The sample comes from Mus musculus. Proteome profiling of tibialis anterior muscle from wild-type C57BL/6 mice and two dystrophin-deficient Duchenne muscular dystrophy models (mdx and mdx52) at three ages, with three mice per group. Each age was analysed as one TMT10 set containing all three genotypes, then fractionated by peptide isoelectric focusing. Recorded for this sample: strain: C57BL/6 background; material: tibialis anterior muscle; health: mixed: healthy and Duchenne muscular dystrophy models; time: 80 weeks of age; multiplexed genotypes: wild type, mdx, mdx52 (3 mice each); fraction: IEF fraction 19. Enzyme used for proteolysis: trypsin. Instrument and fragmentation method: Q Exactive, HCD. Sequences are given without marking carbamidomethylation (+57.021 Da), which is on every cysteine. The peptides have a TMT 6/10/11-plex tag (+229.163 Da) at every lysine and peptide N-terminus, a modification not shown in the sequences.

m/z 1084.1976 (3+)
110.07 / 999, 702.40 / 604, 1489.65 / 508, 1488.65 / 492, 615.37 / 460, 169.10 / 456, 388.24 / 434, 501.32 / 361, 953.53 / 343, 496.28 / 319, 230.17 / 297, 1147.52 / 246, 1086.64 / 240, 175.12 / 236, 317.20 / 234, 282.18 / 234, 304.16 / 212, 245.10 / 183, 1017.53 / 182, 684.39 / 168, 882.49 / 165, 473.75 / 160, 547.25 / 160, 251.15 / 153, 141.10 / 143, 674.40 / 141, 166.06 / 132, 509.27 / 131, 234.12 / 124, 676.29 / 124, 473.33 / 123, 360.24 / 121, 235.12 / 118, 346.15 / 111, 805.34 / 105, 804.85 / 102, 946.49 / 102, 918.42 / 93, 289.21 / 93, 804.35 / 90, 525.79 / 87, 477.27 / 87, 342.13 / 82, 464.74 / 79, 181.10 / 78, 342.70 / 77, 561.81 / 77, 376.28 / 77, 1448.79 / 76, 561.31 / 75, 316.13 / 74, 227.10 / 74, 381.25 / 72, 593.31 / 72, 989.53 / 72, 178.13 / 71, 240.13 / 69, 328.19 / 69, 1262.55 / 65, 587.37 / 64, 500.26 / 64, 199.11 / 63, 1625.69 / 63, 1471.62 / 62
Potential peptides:
- SAINSPM[+15.9949]APALVDIHPEDTQLEENEER [0.99]
Modified residues: oxidation on M7 | Calculated monoisotopic mass: 3249.5662 Da | Precursor error: +1.5 ppm | Cleavages seen: 15 of 26 | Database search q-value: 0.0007 | From protein: Beta-parvin (Parvb, Q9ES46) | Location: 48-74 | Protein's organism: Mus musculus | Observed mass: 3249.571 Da
Labelled peaks: y1 +R 175.12, y2 +E 304.16, y4 +NE 547.25, y5 +E 676.29, y7 +LE 918.42, y9 +TQ 1147.52, y10 +D 1262.55, y12 +PE 1488.65, b1 +S 317.20, b2 +A 388.24, b3 +I 501.32, b4 +N 615.37, b5 +S 702.40, b7 +PM[+15.9949] 946.49, b8 +A 1017.53, y12-NH3 1471.62, y13-H2O++ 804.35, b5-H2O 684.39, b7-CH4SO 882.49, b8-CH4SO 953.53, b13-CH4SO 1448.79, a1 289.21, a2 360.24, a3 473.33, a4 587.37, a5 674.40, a8 989.53, AP-CO internal 141.10, AP internal 169.10, PE-CO internal 199.11, PE internal 227.10, HP internal 235.12, APA internal 240.13, PM[+15.9949] internal 245.10, IH internal 251.15, PAL internal 282.18, PM[+15.9949]A internal 316.13, LVD internal 328.19, PED internal 342.13, PALV internal 381.25, PALVD internal 496.28, imm H 110.07, cleaved tag 230.17, y13-H2O++ iso1 804.85, y12 iso1 1489.65